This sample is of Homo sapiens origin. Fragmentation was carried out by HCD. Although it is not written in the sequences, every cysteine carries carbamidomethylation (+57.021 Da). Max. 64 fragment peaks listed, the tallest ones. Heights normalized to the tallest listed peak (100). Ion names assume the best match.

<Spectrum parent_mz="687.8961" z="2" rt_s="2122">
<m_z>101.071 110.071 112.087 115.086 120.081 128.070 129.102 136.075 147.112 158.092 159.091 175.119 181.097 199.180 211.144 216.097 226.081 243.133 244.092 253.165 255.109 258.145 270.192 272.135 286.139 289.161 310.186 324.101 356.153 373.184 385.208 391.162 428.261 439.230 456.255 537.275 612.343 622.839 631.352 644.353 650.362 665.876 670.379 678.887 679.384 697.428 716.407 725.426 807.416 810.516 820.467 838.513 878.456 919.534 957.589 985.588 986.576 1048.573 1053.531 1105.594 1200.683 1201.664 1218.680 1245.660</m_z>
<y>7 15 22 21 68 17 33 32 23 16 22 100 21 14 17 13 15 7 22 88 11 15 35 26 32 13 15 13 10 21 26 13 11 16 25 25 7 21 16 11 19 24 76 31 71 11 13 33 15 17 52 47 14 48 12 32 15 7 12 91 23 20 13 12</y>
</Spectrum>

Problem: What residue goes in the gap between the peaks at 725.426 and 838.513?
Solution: Spacing 113.087 -> leucine or isoleucine (L/I), residue mass 113.084.

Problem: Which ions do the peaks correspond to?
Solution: 175.12 is y(1) +R | 289.16 is y(2) +N | 537.28 is y(4) +FT | 650.36 is y(5) +L | 820.47 is y(7) +GL | 919.53 is y(8) +V | 1048.57 is y(9) +E | 1105.59 is y(10) +G | 631.35 is y(11)^2 +R | 270.19 is b(2) +LR | 456.26 is b(4) +GE | 612.34 is b(6) +VG | 725.43 is b(7) +L | 838.51 is b(8) +L | 985.59 is b(9) +F | 1200.68 is b(11) +TN | 158.09 is y(1)-NH3 | 272.14 is y(2)-NH3 | 373.18 is y(3)-NH3 | 622.84 is y(11)-NH3^2 | 253.17 is b(2)-NH3 | 310.19 is b(3)-NH3 | 439.23 is b(4)-NH3 | 428.26 is a(4) | 810.52 is a(8) | 957.59 is a(9) | 678.89 is p-H2O^2 | 679.38 is p-NH3^2 | 216.10 is int. TN | 286.14 is int. GEV | 112.09 is imm. R-NH3 | 120.08 is imm. F

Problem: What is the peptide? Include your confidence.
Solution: LRGEVGLLFTNR
Confidence: 0.99

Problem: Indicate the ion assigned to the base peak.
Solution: Peak m/z 175.119 -> y(1): the last residue (R), charge 1+.